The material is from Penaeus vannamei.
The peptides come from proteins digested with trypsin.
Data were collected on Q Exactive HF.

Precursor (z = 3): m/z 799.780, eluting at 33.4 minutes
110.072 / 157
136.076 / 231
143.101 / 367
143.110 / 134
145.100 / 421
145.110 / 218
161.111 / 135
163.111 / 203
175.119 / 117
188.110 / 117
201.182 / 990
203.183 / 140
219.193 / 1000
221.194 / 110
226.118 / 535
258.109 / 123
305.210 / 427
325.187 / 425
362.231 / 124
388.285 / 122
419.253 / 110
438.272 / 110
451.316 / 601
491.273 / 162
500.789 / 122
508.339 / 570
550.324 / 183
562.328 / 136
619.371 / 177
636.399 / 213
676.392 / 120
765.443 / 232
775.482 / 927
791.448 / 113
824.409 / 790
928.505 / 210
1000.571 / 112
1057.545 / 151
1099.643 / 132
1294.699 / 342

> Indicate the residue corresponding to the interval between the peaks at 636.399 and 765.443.
They sit 129.044 apart, and that matches glutamate (E) (residue mass 129.043).

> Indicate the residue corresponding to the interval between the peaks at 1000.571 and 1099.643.
Peak-to-peak difference 99.072; matches valine (V), residue mass 99.068.

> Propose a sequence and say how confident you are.
1. VNEK[+304.2054]PQVIQEYEQGK[+304.2054], almost certain

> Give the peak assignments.
| m/z | ion |
|---|---|
| 136.076 | immonium Y |
| 305.210 | intact tag |
| 325.187 | internal-PQV |
| 438.272 | internal-PQVI |
| 451.316 | y1 |
| 500.789 | b6(2+) |
| 508.339 | y2 |
| 550.324 | b7(2+) |
| 619.371 | y3-17 |
| 636.399 | y3 |
| 676.392 | internal-NEK[+304.2054] |
| 765.443 | y4 |
| 928.505 | y5 |
| 1000.571 | b6 |
| 1057.545 | y6 |
| 1099.643 | b7 |

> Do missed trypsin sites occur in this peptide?
It has none.